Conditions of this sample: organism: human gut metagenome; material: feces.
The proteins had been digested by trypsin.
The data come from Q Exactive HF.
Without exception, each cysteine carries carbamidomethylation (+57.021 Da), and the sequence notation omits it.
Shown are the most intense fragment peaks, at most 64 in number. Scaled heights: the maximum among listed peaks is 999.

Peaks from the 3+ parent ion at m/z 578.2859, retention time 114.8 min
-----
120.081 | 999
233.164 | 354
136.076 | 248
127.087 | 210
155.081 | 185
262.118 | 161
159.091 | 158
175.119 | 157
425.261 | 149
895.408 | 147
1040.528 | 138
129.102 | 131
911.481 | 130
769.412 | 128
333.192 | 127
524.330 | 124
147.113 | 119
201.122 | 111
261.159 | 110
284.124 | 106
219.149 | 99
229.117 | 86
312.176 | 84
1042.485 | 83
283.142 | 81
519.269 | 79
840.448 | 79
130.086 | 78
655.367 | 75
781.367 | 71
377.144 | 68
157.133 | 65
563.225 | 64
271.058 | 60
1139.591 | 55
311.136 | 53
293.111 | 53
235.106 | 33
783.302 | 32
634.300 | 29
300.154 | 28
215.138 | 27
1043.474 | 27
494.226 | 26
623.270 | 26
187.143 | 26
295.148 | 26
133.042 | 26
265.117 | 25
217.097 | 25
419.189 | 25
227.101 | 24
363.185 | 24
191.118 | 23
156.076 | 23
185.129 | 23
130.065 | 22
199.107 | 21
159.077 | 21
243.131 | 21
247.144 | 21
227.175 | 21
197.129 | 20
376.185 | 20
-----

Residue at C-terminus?
Arginine, R.

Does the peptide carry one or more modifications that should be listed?
None.

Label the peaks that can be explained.
175.119 is y(1) +R; 312.176 is y(2) +H; 425.261 is y(3) +L; 524.330 is y(4) +V; 655.367 is y(5) +M; 769.412 is y(6) +N; 840.448 is y(7) +A; 911.481 is y(8) +A; 1040.528 is y(9) +E; 1139.591 is y(10) +V; 155.081 is b(2) +GP; 284.124 is b(3) +E; 295.148 is y(2)-NH3; 781.367 is y(13)-NH3^2+; 127.087 is a(2); 199.107 is int. PE-CO; 201.122 is int. VE-CO; 219.149 is int. FV-CO; 227.101 is int. PE; 229.117 is int. VE; 247.144 is int. FV; 265.117 is int. EY-CO; 283.142 is int. YF-CO; 293.111 is int. EY; 300.154 is int. VEA; 311.136 is int. YF; 376.185 is int. FVE; 120.081 is imm(F); 136.076 is imm(Y)

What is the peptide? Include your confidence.
GPEYFVEAANMVLHR, 99%

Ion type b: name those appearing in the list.
b2 and b3.

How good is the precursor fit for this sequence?
m/z (calc) = 578.2874; error = -2.5 ppm.

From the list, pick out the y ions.
y1, y2, y3, y4, y5, y6, y7, y8, y9 and y10.